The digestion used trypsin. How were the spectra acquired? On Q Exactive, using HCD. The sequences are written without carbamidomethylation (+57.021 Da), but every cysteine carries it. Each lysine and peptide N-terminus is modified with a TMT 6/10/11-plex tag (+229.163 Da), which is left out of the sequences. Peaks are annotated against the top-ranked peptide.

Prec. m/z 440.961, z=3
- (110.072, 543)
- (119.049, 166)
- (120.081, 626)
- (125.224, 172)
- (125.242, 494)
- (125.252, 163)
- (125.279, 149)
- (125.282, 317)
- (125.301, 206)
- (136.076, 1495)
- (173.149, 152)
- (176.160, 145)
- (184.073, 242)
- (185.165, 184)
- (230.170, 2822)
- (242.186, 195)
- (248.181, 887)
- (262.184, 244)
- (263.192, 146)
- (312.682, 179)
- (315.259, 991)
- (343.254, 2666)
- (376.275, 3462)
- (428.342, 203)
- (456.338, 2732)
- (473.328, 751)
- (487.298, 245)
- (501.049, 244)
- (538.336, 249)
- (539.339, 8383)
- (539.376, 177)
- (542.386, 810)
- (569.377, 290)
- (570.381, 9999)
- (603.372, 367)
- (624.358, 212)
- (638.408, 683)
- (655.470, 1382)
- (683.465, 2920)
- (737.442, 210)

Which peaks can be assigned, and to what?
136.08 [immonium Y] | 230.17 [whole tag] | 315.26 [a1] | 343.25 [b1] | 376.28 [y1] | 428.34 [a2] | 456.34 [b2] | 539.34 [y2] | 542.39 [a3] | 570.38 [b3] | 638.41 [y3] | 655.47 [a4] | 683.47 [b4]

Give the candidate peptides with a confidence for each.
IINLVYK
Reliability: 99%